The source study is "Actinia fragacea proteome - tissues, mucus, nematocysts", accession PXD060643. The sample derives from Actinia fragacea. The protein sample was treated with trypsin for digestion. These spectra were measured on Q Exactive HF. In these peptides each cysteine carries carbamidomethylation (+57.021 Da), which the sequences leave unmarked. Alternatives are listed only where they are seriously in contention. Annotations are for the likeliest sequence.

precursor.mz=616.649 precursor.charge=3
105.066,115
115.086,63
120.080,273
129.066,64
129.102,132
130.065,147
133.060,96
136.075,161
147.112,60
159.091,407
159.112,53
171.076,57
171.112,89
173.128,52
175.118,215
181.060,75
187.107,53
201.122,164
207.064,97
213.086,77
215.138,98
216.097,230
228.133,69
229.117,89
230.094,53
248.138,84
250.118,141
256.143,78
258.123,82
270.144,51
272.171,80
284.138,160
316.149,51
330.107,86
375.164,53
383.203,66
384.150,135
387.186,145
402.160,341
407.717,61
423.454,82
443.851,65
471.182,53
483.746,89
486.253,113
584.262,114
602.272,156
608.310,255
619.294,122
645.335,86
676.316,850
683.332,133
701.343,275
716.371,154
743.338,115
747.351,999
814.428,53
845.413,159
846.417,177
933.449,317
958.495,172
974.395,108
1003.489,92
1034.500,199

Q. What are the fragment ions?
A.
m/z 129.066: int. AG
m/z 159.112: int. SV-28
m/z 171.112: int. VA
m/z 173.128: int. TV-28
m/z 175.118: y1
m/z 187.107: int. SV
m/z 201.122: int. TV
m/z 215.138: int. IT
m/z 216.097: b2
m/z 228.133: int. VAG
m/z 316.149: int. DTV
m/z 387.186: int. DTVA
m/z 584.262: b6-18
m/z 602.272: b6
m/z 619.294: y5
m/z 676.316: y6
m/z 683.332: b7-18
m/z 701.343: b7
m/z 747.351: y7
m/z 814.428: b8
m/z 846.417: y8
m/z 933.449: y9
m/z 1034.500: y10

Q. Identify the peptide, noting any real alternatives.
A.
- SQDTVAVITSVAGNCVAR (99%)

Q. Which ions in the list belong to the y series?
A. y1, y5, y6, y7, y8, y9 and y10.

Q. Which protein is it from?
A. Glutamyl aminopeptidase-like (LOC116299876, A0A6P8IDN8, Actinia tenebrosa), residues 896 to 913.

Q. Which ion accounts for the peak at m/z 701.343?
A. Ion: b7. m/z: 701.343. Corresponds to the first 7 residues (SQDTVAV), charge 1+.

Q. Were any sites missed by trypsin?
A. Missed cleavages: none.